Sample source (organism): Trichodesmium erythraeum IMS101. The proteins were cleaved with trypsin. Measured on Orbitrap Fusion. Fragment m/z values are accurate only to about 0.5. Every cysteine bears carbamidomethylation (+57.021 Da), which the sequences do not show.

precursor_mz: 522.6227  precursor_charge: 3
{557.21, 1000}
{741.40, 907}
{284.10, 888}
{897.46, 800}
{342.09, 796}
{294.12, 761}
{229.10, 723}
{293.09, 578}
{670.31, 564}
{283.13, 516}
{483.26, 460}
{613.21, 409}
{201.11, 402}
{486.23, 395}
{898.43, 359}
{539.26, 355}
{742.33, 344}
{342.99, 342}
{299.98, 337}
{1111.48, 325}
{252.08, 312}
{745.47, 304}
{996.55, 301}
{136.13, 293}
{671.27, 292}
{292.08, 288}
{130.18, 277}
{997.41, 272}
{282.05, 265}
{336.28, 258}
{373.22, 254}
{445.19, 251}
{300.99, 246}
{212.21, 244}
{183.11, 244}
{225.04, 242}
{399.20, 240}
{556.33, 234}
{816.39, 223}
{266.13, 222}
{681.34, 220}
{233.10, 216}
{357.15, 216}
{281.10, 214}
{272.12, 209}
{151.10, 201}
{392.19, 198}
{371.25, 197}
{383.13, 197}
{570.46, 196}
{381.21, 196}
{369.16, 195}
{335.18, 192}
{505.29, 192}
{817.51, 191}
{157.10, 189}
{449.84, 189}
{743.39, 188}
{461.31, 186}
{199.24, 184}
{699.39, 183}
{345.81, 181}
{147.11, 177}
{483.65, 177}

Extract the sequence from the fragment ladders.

The precursor ion (m/z 522.6227, charge 3+) has a neutral mass of 1564.846 Da.

y series (read from the C-terminus; start 19.018, water plus a proton):
y1 147.11: +128.09 = K/Q
y2 284.10: +136.99 = H
y3 399.20: +115.10 = D
y4 486.23: +87.03 = S
y5 557.21: +70.98 = A
y6 670.31: +113.10 = L/I
y7 741.40: +71.09 = A
y? 897.46: +156.06 = a gap that fits R, or G + V (order open)
y? 996.55: +99.09 = V
y? 1111.48: +114.93 = D
Spacing between the final y ion and MH+: 454.37 = a gap, left open

Starting from a proton (1.007), the b series reads from the N-terminus:
b2 229.10: +228.09 = a gap that fits D + L/I, or E + V, or M + P, or N + N (order open)
b3 342.09: +112.99 = L/I

b 342.09 plus y 1111.48 differs from the neutral mass plus two protons by 113.29 = L/I

Putting the steps together: (228.09 Da)LLDV(156.06 Da)ALASDH(K/Q). This is not a full sequence. L = Leu or Ile.

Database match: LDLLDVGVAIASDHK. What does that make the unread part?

The gap of 228.09 is LD, calculated 228.111.
The gap of 156.06 is GV, calculated 156.090.
The whole peptide comes to 1564.846 Da, against 1564.846 measured.

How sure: very high
Peak labels:
y1	147.11
y2	284.10
y3	399.20
y4	486.23
y5	557.21
y6	670.31
y7	741.40
y8+++	281.10
y9	897.46
y9+++	299.98
y10	996.55
y11	1111.48
y11++	556.33
y12++	613.21
b2	229.10
b3	342.09
b10++	505.29
y2-H2O	266.13
y3-H2O	381.21
a2	201.11
y7++ or y11+++	371.25
y6 13C	671.27
y7 13C	742.33
y9 13C	898.43